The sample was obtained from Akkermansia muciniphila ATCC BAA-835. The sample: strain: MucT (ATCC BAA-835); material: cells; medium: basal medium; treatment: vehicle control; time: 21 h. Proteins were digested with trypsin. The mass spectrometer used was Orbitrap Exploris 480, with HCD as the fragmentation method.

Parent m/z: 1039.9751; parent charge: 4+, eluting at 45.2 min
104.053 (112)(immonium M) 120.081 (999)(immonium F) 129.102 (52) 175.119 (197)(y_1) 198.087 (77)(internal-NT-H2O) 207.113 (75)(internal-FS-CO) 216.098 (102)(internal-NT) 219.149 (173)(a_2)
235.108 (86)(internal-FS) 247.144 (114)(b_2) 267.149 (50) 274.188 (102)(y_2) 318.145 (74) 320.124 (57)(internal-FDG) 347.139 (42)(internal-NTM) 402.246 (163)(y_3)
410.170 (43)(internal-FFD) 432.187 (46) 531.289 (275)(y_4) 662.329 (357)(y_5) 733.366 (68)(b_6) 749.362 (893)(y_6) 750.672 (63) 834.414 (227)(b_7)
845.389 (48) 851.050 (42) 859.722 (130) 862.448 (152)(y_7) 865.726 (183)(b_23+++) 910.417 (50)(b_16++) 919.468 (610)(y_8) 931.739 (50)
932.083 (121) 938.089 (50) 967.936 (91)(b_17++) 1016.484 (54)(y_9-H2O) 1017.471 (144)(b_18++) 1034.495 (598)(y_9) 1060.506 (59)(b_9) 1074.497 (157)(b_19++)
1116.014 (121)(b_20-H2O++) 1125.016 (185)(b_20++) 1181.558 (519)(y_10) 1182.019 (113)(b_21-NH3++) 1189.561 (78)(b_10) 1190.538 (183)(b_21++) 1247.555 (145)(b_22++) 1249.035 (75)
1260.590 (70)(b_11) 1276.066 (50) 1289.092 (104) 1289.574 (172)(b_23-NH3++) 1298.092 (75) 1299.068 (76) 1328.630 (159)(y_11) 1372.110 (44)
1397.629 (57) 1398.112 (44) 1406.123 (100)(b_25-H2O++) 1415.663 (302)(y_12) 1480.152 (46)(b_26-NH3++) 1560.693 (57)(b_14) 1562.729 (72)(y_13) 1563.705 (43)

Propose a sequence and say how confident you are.
FVFTTHTPEEAGNEKMDVNTMNTFSFFDGLSMEQVR
Probability: 0.99
Other candidates: -

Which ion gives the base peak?
That's immonium F at m/z 120.081, in other words the immonium ion of phenylalanine.

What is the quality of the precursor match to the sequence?
That is an error of +1.5 ppm, since the calculated m/z is 1039.9736.

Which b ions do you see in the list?
b2, b6, b7, b9, b10, b11, b14, b16, b17, b18, b19, b20, b21, b22 and b23.

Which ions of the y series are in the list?
y1, y2, y3, y4, y5, y6, y7, y8, y9, y10, y11, y12 and y13.